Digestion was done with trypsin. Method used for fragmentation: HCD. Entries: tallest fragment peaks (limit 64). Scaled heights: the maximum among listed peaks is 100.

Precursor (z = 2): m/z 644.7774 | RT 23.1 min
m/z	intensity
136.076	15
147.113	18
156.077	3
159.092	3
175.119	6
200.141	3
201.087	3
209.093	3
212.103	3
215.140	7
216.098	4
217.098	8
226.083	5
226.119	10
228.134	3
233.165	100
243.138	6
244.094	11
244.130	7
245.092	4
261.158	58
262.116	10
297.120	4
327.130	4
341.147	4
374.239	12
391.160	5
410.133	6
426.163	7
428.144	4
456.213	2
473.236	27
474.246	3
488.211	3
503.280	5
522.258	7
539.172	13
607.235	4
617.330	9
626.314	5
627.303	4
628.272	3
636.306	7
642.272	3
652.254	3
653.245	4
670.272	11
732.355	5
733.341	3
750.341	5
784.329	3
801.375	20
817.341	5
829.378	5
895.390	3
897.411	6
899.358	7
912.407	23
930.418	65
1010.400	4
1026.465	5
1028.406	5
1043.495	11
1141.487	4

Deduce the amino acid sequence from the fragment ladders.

The precursor ion (m/z 644.7774, charge 2+) has a neutral mass of 1287.540 Da.

y series | from C-terminus | start H2O + H+ (19.018):
y1 147.113: +128.095 = K
y3 374.239: +227.126 = maybe A + R, or L/I + N, or Q + V; order not shown
y4 503.280: +129.041 = E
y5 617.330: +114.050 = N
y6 732.355: +115.025 = D
y7 899.358: +167.003 = S(+79.97)
y9 1141.487: +242.129 = maybe E + L/I, or K + N; order not shown
Taking the last y ion from MH+ leaves 147.06 = F

The b series is read from the N-terminus and starts from a proton (1.007):
b2 261.158: +260.151 = maybe F + L/I; order not shown
b ion 1028.406: +767.248 = a gap that this step does not resolve
Delta mass, final b ion to full peptide (MH+ minus water): 242.13 = maybe E + L/I, or K + N; order not shown

Between the cleavages of b 261.158 and y 1141.487, by the precursor mass: 113.09 = L/I
Between the cleavages of b 261.158 and y 899.358, by the precursor mass: 129.04 = E
Between the cleavages of b 1028.406 and y 374.239, by the precursor mass: 113.09 = L/I
Between the cleavages of b 1028.406 and y 147.113, by the precursor mass: 114.04 = N

The peptide assignment is FLES(ph)DNEINK, for which the calculated mass is 1287.538 Da. The mass differences alone cannot distinguish L from I.

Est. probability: 99%
Peak labels: 147.113 y1, 200.141 int(IN-CO), 216.098 int(NE-CO), 226.083 int(NE-H2O), 228.134 int(IN), 233.165 a2, 244.094 int(NE), 244.130 y2-NH3, 261.158 b2, 374.239 y3, 410.133 int(LES(ph)), 503.280 y4, 522.258 y9-H3PO4^2, 617.330 y5, 732.355 y6, 801.375 y7-H3PO4, 817.341 b7-H3PO4, 899.358 y7, 930.418 b8-H3PO4, 1010.400 b8-H2O, 1028.406 b8, 1043.495 y9-H3PO4, 1141.487 y9